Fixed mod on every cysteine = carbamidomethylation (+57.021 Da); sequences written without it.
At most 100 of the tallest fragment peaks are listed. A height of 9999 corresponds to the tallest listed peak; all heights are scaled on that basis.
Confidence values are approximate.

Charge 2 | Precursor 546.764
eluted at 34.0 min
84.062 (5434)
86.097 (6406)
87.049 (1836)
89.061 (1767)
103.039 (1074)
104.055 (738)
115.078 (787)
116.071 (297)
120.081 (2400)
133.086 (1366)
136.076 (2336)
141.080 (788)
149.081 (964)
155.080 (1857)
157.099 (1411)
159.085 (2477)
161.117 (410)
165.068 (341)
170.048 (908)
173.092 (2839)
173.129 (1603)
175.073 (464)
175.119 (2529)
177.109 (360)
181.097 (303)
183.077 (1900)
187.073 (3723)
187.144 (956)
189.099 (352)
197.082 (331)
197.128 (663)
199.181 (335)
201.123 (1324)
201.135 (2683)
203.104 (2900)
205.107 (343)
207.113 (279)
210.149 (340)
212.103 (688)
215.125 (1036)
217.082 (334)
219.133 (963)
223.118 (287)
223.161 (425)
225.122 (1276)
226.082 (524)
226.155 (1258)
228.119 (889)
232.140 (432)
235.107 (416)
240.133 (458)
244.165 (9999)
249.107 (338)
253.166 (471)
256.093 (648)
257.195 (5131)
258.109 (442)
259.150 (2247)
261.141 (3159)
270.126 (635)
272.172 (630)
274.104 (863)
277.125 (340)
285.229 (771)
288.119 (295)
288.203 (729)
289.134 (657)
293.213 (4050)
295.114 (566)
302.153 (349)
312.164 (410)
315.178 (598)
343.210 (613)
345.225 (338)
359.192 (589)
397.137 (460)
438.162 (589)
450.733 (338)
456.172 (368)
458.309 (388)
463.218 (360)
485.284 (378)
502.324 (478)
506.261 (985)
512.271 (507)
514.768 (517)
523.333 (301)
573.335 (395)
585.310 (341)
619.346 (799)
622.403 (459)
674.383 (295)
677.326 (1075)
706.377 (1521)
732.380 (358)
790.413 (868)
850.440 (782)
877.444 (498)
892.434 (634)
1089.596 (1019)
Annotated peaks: y2 +PK at 244.165, y3 +D at 359.192, y4 +F at 506.261, y5 +L at 619.346, y6 +S at 706.377, y8 +GE at 892.434, b3 +EAG at 258.109, y2-H2O at 226.155, b2-H2O at 183.077, b5-H2O at 456.172, a2 at 173.092, int GES-H2O at 256.093, int GES at 274.104, int SLFD at 463.218, imm(L/I) at 86.097, imm(F) at 120.081
Peptide: EAGESLFDPK, probability 99%
Molecular formula: C48H73N11O18; Theoretical neutral mass: 1091.5135 Da; Explained intensity: 28%; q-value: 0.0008; Protein: 2-phosphoglycerate kinase (LOC112278690, A0A2K1L0K8); Neutral mass: 1091.513 Da; Order taken from the database: E1-A2, P9-K10

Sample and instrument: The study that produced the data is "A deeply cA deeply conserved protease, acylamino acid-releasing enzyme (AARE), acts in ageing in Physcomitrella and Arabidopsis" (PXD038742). The proteins underwent trypsin digestion. Which instrument? Q Exactive.